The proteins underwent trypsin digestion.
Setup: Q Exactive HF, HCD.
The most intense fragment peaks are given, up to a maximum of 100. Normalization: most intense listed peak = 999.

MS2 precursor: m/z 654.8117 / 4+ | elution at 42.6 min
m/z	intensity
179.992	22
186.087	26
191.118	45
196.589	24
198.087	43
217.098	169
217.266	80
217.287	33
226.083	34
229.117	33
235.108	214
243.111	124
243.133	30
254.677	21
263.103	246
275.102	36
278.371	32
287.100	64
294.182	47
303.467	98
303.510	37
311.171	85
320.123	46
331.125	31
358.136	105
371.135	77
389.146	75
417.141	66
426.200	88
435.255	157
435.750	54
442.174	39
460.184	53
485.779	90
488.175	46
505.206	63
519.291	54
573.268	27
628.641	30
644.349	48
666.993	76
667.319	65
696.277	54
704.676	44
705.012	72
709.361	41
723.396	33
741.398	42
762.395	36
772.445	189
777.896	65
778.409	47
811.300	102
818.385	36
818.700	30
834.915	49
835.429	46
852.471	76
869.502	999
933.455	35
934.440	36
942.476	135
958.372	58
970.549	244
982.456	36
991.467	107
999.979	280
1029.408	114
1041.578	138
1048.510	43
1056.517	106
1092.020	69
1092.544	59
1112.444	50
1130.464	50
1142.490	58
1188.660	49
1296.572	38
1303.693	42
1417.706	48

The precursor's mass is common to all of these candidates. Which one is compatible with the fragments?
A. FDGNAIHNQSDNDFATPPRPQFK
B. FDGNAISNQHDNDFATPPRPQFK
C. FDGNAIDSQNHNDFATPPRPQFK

Candidate C: FDGNAIDSQNHNDFATPPRPQFK. Matched b and y ions by option: 20 for A, 20 for B and 24 for C.

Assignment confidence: almost certain, 99%
Labelled peaks: 186.087 is int. NA | 229.117 is int. ID | 235.108 is a2+ | 243.111 is int. QN | 263.103 is b2+ | 287.100 is int. DGN | 294.182 is y2+ | 320.123 is b3+ | 331.125 is int. DSQ | 358.136 is int. DGNA | 417.141 is b4-NH3+ | 435.255 is y7++ | 485.779 is y8++ | 488.175 is b5-NH3+ | 505.206 is b5+ | 519.291 is y4+ | 628.641 is y16+++ | 666.993 is y17+++ | 704.676 is y18+++ | 705.012 is y18+++ isotope | 709.361 is y12++ | 723.396 is int. PPRPQF | 772.445 is y6+ | 777.896 is y13++ | 834.915 is y14++ | 852.471 is y7-NH3+ | 869.502 is y7+ | 933.455 is y16-H2O++ | 942.476 is y16++ | 970.549 is y8+ | 991.467 is y17-NH3++ | 999.979 is y17++ | 1041.578 is y9+ | 1056.517 is y18++ | 1092.020 is y19++ | 1188.660 is y10+ | 1303.693 is y11+ | 1417.706 is y12+